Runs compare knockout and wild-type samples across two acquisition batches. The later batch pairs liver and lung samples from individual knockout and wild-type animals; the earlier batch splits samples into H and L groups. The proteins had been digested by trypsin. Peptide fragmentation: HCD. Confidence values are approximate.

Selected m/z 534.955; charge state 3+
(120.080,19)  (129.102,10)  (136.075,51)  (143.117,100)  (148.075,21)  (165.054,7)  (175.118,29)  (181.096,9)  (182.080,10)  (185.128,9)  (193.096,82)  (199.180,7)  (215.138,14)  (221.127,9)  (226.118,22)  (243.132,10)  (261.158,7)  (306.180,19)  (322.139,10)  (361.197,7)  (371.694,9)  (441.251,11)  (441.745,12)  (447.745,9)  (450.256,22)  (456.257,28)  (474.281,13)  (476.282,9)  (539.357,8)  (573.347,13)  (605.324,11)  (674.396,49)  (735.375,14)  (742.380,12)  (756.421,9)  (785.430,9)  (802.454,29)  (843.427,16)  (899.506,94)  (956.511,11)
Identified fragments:
- y1 +R, 175.12
- y4 +TSI, 476.28
- y5 +E, 605.32
- y6 +H, 742.38
- y6(2+), 371.69
- y7 +T, 843.43
- y8 +L, 956.51
- a1, 193.10
- a2, 322.14
- imm. Y, 136.08
Peptide: [Carbamidomethyl]-YEALLLTHETSIR [65%]